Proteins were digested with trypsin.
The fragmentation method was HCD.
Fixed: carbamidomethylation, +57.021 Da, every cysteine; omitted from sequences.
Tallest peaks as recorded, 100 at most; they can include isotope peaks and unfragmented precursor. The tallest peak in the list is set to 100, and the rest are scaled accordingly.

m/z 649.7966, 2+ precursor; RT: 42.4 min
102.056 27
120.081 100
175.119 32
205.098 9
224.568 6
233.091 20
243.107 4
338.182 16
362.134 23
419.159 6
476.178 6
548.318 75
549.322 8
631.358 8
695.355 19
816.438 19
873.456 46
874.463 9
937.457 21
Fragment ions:
175.119 y(1)+
338.182 y(2)+
548.318 y(4)+
695.355 y(5)+
937.457 y(8)+
233.091 b(2)+
362.134 b(3)+
419.159 b(4)+
476.178 b(5)+
631.358 y(5)-CH4SO+
816.438 y(7)-CH4SO+
873.456 y(8)-CH4SO+
205.098 a(2)+
243.107 int. GGQ
102.056 imm(E)
120.081 imm(F)
549.322 y(4)+ 13C
874.463 y(8)-CH4SO+ 13C
Likeliest peptide: (fo)-GFEGGQM(ox)PLYR
Assignment confidence: 0.90
PTMs: formylation on the N-terminus and oxidation on M7
Molecular formula: C57H83N15O18S
Precursor error: +1.9 ppm
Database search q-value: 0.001